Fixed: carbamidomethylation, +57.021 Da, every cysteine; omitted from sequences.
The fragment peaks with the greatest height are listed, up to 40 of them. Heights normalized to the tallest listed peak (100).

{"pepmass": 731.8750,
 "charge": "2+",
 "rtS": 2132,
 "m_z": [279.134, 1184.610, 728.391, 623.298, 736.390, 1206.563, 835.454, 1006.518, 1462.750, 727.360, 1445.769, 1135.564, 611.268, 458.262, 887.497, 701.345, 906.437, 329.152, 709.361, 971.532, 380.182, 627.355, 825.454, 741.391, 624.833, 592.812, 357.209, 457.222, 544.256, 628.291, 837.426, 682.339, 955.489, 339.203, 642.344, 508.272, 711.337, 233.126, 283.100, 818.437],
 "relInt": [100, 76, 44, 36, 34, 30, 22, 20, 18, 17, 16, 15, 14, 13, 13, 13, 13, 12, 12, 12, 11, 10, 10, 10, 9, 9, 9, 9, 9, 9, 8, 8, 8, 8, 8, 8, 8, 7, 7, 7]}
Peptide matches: {"VDLEGNVIDKTPY": 0.99}
Mods: none
Error: +0.2 ppm
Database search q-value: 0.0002
Protein match: Putative aldolase class 2 protein CC_1201 (CC_1201, Q9A8Z4)
Organism: Caulobacter vibrioides
Interpreted peaks: 279.134 [y2], 1184.610 [b11], 623.298 [y5], 736.390 [y6], 835.454 [y7], 1006.518 [y9], 727.360 [b7], 1135.564 [y10], 611.268 [b6-17], 458.262 [int IDKT], 709.361 [b7-18], 380.182 [y3], 624.833 [y11(2+)], 592.812 [b11(2+)], 457.222 [b4], 628.291 [b6], 682.339 [y12(2+)], 955.489 [b9], 508.272 [y4], 818.437 [y7-17]

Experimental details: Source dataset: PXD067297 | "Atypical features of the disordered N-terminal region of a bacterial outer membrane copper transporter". The material is from Caulobacter vibrioides NA1000. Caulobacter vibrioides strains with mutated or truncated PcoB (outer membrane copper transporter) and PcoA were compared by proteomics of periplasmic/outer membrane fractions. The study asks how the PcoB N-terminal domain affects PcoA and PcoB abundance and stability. Recorded for this sample: strain: NA1000; medium: PYE. enzyme=trypsin. The instrument in this experiment was timsTOF Pro.